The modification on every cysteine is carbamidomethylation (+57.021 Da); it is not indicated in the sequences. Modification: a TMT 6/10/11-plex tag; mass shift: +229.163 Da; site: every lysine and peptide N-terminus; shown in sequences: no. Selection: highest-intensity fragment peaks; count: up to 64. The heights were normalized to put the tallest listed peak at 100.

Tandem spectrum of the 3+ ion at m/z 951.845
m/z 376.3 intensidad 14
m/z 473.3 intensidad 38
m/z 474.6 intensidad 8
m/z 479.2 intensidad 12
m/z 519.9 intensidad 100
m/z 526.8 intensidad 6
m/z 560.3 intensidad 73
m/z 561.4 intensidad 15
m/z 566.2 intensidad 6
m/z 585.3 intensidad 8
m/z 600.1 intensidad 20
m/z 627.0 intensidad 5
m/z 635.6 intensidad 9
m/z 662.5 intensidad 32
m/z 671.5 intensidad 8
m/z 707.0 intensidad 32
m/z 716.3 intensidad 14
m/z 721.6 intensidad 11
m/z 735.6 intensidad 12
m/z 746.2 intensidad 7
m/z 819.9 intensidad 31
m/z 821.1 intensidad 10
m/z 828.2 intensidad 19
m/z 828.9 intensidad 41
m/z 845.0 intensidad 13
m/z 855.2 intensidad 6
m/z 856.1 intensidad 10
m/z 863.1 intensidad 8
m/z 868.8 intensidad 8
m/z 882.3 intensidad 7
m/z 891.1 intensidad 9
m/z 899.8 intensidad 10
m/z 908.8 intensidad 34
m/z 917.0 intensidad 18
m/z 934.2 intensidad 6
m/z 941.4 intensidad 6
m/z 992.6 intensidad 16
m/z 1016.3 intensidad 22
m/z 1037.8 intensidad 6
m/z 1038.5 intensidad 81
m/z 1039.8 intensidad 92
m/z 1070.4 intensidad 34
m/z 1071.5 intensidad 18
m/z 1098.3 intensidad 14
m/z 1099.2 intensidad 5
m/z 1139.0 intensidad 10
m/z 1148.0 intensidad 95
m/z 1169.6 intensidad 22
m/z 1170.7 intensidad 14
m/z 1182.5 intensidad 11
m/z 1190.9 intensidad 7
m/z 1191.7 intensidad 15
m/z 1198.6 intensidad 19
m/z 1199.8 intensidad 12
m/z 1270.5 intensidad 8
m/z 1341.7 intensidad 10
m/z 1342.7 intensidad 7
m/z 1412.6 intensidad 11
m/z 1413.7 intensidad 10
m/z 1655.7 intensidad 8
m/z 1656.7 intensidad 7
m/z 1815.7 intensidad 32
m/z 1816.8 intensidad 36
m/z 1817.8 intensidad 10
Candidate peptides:
1. SPGLSQATVVTAAGDACPPQGVSPK - 0.99
Modified residues: only the fixed ones; Theoretical neutral mass: 2852.5108 Da; Matched intensity: 70%; Precursor neutral mass: 2852.513 Da
Peak labels: 376.3 (y1) | 473.3 (y2) | 519.9 (y8^2) | 560.3 (y3) | 561.4 (y3 M+1) | 566.2 (b4-H2O) | 585.3 (b10^2) | 600.1 (y9^2) | 635.6 (y10^2 or b11^2) | 662.5 (b12-H2O^2) | 707.0 (b13^2) | 716.3 (y5) | 721.6 (y12^2) | 735.6 (b14^2) | 828.9 (b16^2) | 908.8 (b17^2) | 941.4 (y7) | 992.6 (y18^2) | 1038.5 (y8) | 1070.4 (b9) | 1071.5 (b9 M+1) | 1098.3 (b21^2) | 1148.0 (b22^2) | 1169.6 (b10) | 1170.7 (b10 M+1) | 1190.9 (b23^2) | 1198.6 (y9) | 1270.5 (b11) | 1341.7 (b12) | 1342.7 (b12 M+1) | 1412.6 (b13) | 1413.7 (b13 M+1) | 1655.7 (b16) | 1656.7 (b16 M+1) | 1815.7 (b17) | 1816.8 (b17 M+1)

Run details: The sample was prepared from Mus musculus. Digested with trypsin. MS2 fragmentation method: CID. Low-resolution MS/MS; allow 0.5 m/z on fragment masses.